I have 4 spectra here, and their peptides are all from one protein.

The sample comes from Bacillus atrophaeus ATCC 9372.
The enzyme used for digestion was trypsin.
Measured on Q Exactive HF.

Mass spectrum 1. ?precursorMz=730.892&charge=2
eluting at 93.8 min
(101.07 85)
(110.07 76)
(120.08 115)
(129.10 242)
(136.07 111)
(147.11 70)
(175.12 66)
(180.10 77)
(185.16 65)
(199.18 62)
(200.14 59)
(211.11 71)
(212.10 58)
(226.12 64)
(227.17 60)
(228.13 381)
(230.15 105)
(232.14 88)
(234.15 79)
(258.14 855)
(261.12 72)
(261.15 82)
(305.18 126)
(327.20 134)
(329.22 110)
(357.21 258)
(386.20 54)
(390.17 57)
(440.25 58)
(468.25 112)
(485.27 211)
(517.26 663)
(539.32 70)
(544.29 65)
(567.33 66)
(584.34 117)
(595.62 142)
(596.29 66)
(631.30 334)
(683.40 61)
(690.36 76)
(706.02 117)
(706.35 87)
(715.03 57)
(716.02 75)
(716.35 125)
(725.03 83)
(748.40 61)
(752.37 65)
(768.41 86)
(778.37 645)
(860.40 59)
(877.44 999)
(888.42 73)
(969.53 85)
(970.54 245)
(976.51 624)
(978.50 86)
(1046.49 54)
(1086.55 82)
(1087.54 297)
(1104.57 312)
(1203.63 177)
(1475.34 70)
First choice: SGIVQVVFNPDASK
Certainty: very strong, 99%
Interpreted peaks: y1+ 147.11, y2+ 234.15, y3+ 305.18, y5+ 517.26, y6+ 631.30, y7+ 778.37, y8+ 877.44, y9+ 976.51, y10+ 1104.57, y11+ 1203.63, b3+ 258.14, b4+ 357.21, b5+ 485.27, b6+ 584.34, b7+ 683.40, y1-H2O+ 129.10, y8-NH3+ 860.40, y10-H2O+ 1086.55, y10-NH3+ 1087.54, b5-NH3+ 468.25, a3+ 230.15, a4+ 329.22, int VQ-CO 200.14, int NP 212.10, int VQ 228.13, int VQV 327.20, imm(Q) 101.07, imm(F) 120.08

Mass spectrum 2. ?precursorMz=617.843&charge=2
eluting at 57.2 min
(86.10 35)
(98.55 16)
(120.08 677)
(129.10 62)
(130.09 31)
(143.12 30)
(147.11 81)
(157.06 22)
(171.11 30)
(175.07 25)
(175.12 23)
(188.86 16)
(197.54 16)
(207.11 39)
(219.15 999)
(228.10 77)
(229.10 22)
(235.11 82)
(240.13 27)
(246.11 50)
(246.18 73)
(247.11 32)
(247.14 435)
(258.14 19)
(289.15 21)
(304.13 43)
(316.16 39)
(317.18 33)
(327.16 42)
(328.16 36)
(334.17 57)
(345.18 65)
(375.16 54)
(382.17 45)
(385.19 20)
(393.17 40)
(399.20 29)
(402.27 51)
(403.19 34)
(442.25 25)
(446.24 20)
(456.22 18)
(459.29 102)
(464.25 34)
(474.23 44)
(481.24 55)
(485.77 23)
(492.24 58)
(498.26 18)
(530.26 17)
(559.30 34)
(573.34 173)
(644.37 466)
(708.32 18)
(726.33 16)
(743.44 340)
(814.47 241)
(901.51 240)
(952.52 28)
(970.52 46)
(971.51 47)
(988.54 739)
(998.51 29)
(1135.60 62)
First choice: VFSSAVANGGVVK
Certainty: very strong, 99%
Interpreted peaks: y1+ 147.11, y2+ 246.18, y4+ 402.27, y5+ 459.29, y6+ 573.34, y7+ 644.37, y8+ 743.44, y9+ 814.47, y10+ 901.51, y11+ 988.54, y12+ 1135.60, b2+ 247.14, b3+ 334.17, b5+ 492.24, y1-H2O+ 129.10, y1-NH3+ 130.09, y10-H2O++ 442.25, y11-H2O+ 970.52, y11-H2O++ 485.77, y12-H2O++ 559.30, b3-H2O+ 316.16, b4-H2O+ 403.19, b5-H2O+ 474.23, a2+ 219.15, a5+ 464.25, int AV-CO 143.12, int SS-H2O 157.06, int AV 171.11, int SS 175.07, int FS-CO 207.11, int SSA-H2O 228.10, int FS 235.11, int SAV-H2O 240.13, int SSA 246.11, int SAV 258.14, int NGGV 328.16, int SSAV 345.18, int FSSA 393.17, imm(F) 120.08

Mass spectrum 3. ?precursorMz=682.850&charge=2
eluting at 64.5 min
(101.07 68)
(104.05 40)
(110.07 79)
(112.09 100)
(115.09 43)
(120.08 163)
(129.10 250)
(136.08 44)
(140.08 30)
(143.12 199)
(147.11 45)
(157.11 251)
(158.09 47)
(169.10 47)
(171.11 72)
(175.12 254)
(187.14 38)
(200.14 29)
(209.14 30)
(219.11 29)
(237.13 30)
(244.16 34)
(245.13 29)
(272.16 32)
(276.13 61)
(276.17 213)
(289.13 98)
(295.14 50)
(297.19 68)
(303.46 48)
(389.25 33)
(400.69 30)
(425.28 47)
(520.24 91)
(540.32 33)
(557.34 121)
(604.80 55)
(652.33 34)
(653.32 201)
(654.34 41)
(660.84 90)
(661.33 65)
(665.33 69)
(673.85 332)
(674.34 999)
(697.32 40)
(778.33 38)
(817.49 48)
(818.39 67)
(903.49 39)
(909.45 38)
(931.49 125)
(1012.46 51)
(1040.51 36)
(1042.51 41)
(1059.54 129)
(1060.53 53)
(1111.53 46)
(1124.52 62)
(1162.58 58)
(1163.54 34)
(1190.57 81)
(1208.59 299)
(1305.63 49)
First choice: RPAMFNTLQMR
Certainty: very strong, 99%
Interpreted peaks: y1+ 175.12, y7+ 909.45, y8+ 1040.51, y9+ 1111.53, y10+ 1208.59, y10++ 604.80, b7+ 818.39, b8+ 931.49, b9+ 1059.54, b10+ 1190.57, y1-H2O+ 157.11, y1-NH3+ 158.09, y2-NH3+ 289.13, b2-NH3+ 237.13, b7-H2O++ 400.69, b9-NH3+ 1042.51, a10+ 1162.58, p-H2O++ 673.85, p-NH3++ 674.34, int PA 169.10, imm(Q) 101.07, imm(M) 104.05, imm(R-NH3) 112.09, imm(F) 120.08

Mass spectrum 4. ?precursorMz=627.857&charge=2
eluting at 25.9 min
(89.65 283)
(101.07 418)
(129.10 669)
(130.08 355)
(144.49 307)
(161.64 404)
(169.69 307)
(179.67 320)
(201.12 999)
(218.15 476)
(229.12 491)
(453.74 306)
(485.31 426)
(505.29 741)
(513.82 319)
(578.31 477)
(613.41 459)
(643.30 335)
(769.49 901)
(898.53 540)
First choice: VEQEGVKGPIAK
Certainty: very strong, 99%
Interpreted peaks: y2+ 218.15, y5+ 485.31, y6+ 613.41, y8+ 769.49, y9+ 898.53, y11++ 578.31, b2+ 229.12, y1-H2O+ 129.10, y1-NH3+ 130.08, y10-NH3++ 505.29, b9-H2O++ 453.74, a2+ 201.12, imm(Q) 101.07

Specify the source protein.
Aspartate--tRNA(Asp/Asn) ligase (aspS, A0ABM5LZS3).

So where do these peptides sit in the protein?
SGIVQVVFNPDASK (44-57), RPAMFNTLQMR (137-147), VFSSAVANGGVVK (313-325), VEQEGVKGPIAK (361-372).

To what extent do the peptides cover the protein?
50 of 592 residues, which is 8%.